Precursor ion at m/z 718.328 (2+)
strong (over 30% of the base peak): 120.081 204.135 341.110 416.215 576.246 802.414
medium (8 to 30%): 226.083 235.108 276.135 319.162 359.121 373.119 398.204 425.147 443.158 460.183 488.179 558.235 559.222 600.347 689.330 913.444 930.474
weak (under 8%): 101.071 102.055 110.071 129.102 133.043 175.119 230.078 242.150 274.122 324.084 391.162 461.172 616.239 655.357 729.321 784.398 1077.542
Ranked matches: {"ENDFQLLC[Carbamidomethyl]PDGK": 0.99}
Modified residues: carbamidomethylation on C8
Molecular formula: C61H94N16O22S
Calculated monoisotopic mass: 1434.6449 Da
Bond coverage: 8 of 11
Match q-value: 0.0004
Species: Zalophus californianus
Observed mass: 1434.641 Da
Peak assignments: {"immonium Q": 101.071, "a1": 102.055, "immonium F": 120.081, "y1-H2O": 129.102, "immonium C(cam)": 133.043, "y2": 204.135, "b2-H2O": 226.083, "internal ND": 230.078, "internal QL": 242.150, "internal LC[Carbamidomethyl]": 274.122, "internal FQ": 276.135, "y3": 319.162, "b3-H2O": 341.110, "b3": 359.121, "internal C[Carbamidomethyl]PD": 373.119, "internal DFQ": 391.162, "y4-H2O": 398.204, "y4": 416.215, "b4-H2O": 488.179, "y5-H2O": 558.235, "y5-NH3": 559.222, "y5": 576.246, "b5-H2O": 616.239, "y6": 689.330, "b6-H2O": 729.321, "y7-H2O": 784.398, "y7": 802.414, "y8-NH3": 913.444, "y8": 930.474, "y9": 1077.542}

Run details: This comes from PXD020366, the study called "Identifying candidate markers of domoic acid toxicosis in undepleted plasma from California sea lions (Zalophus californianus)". Origin (species): Zalophus californianus. Conditions of this sample: material: plasma, undepleted. Protease used: trypsin. The experiment used Orbitrap Fusion Lumos as its mass spectrometer.